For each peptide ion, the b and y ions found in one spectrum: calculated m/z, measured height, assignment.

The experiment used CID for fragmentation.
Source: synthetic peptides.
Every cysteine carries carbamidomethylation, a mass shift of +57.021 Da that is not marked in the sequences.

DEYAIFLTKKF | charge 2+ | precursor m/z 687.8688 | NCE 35
245.077 / 23 "b2",
294.181 / 24 "y2",
392.242 / 8 "y6^2",
408.140 / 48 "b3",
422.276 / 12 "y3",
448.784 / 5 "y7^2",
479.177 / 66 "b4",
484.302 / 4 "y8^2",
523.324 / 32 "y4",
565.834 / 85 "y9^2",
592.261 / 29 "b5",
605.329 / 3 "b10^2",
630.355 / 60 "y10^2",
636.408 / 33 "y5",
739.330 / 25 "b6",
783.476 / 100 "y6",
852.414 / 22 "b7",
896.560 / 57 "y7",
953.461 / 32 "b8",
967.598 / 40 "y8",
1081.556 / 10 "b9",
1130.661 / 15 "y9",
1209.651 / 12 "b10"

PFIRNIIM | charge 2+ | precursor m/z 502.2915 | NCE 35
150.058 / 11 "y1",
245.128 / 11 "b2",
257.660 / 2 "b4^2",
263.142 / 12 "y2",
314.682 / 7 "b5^2",
358.213 / 7 "b3",
371.224 / 71 "b6^2",
376.226 / 11 "y3",
380.231 / 3 "y6^2",
427.766 / 100 "b7^2",
453.765 / 6 "y7^2",
490.269 / 10 "y4",
628.357 / 8 "b5",
646.370 / 4 "y5",
741.441 / 47 "b6",
759.455 / 14 "y6",
854.525 / 41 "b7",
906.523 / 2 "y7"

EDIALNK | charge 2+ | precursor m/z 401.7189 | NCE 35
147.113 / 4 "y1",
245.077 / 4 "b2",
261.156 / 100 "y2",
279.684 / 9 "y5^2",
358.161 / 2 "b3",
374.240 / 65 "y3",
445.277 / 72 "y4",
558.361 / 9 "y5"

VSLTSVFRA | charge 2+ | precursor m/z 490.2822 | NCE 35
187.108 / 16 "b2",
246.156 / 15 "y2",
300.192 / 5 "b3",
340.690 / 1 "y6^2",
393.224 / 62 "y3",
397.232 / 32 "y7^2",
401.239 / 33 "b4",
440.748 / 20 "y8^2",
445.758 / 100 "b8^2",
579.325 / 86 "y5",
587.340 / 16 "b6",
680.373 / 95 "y6",
734.408 / 6 "b7",
793.457 / 58 "y7",
880.489 / 18 "y8",
890.509 / 2 "b8"

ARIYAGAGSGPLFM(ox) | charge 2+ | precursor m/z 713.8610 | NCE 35
228.146 / 3 "b2",
313.122 / 52 "y2",
341.230 / 6 "b3",
426.206 / 3 "y3",
452.735 / 1 "b10^2",
501.262 / 3 "b11^2",
504.293 / 42 "b4",
523.258 / 56 "y4",
557.804 / 17 "b12^2",
575.330 / 60 "b5",
580.280 / 57 "y5",
631.338 / 92 "b13^2",
632.352 / 26 "b6",
667.312 / 21 "y6",
678.342 / 4 "y13^2",
703.389 / 79 "b7",
724.333 / 40 "y7",
760.410 / 26 "b8",
795.371 / 13 "y8",
847.442 / 65 "b9",
852.392 / 48 "y9",
904.464 / 59 "b10",
923.429 / 41 "y10",
1001.516 / 2 "b11",
1086.492 / 12 "y11",
1114.600 / 100 "b12",
1199.577 / 11 "y12",
1261.669 / 63 "b13"

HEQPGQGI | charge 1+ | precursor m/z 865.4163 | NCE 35
267.109 / 5 "b2",
317.182 / 2 "y3",
374.203 / 2 "y4",
395.167 / 21 "b3",
471.256 / 100 "y5",
549.242 / 3 "b5",
599.315 / 25 "y6",
677.300 / 34 "b6",
728.357 / 3 "y7",
734.322 / 13 "b7"

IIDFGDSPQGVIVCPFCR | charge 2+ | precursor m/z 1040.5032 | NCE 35
335.150 / 1 "y2",
489.271 / 1 "b4",
579.271 / 50 "y4",
661.319 / 5 "b6",
710.347 / 3 "y12^2",
739.301 / 100 "y5",
748.351 / 11 "b7",
796.371 / 2 "y14^2",
838.370 / 43 "y6",
869.906 / 16 "y15^2",
927.419 / 12 "y16^2",
951.454 / 74 "y7",
973.463 / 8 "b9",
1030.484 / 1 "b10",
1050.522 / 4 "y8",
1107.544 / 14 "y9",
1129.552 / 43 "b11",
1235.602 / 1 "y10",
1242.636 / 26 "b12",
1332.655 / 35 "y11",
1341.705 / 44 "b13",
1419.687 / 15 "y12",
1501.736 / 30 "b14",
1534.714 / 3 "y13",
1591.736 / 6 "y14",
1745.857 / 2 "b16",
1905.887 / 2 "b17"